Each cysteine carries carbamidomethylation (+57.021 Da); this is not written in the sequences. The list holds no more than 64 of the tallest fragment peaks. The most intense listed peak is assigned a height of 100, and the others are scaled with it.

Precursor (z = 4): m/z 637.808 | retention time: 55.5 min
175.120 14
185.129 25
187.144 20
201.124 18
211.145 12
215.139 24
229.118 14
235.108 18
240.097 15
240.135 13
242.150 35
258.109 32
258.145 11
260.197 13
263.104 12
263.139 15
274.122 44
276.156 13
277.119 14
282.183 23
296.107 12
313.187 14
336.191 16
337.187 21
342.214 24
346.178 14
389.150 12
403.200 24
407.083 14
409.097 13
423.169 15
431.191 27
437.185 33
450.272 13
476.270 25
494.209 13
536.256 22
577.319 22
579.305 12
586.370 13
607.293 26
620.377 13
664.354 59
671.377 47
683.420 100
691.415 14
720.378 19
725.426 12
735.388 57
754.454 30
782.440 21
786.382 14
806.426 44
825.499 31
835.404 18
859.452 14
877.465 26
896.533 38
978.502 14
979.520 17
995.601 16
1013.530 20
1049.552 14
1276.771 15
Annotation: 276.156: y2 +EK | 476.270: y4 +SL | 577.319: y5 +T | 664.354: y6 +S | 735.388: y7 +A | 806.426: y8 +A | 877.465: y9 +A | 978.502: y10 +T | 1049.552: y11 +A | 274.122: b2 +LC | 437.185: b3 +Y | 536.256: b4 +V | 607.293: b5 +A | 720.378: b6 +L | 835.404: b7 +D | 258.145: y2-H2O | 859.452: y9-H2O | 389.150: internal QEM | 423.169: internal CYV | 494.209: internal CYVA
Candidate: LCYVALDFEQEMATAAASTSLEK (very high, 99%)
Modified residues: only the fixed ones
Elemental formula: C110H174N26O39S2
Intensity explained: 35%

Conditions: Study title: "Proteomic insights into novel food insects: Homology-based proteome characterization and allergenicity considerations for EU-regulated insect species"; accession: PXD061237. The protein sample was treated with trypsin for digestion. The instrument was Q Exactive HF.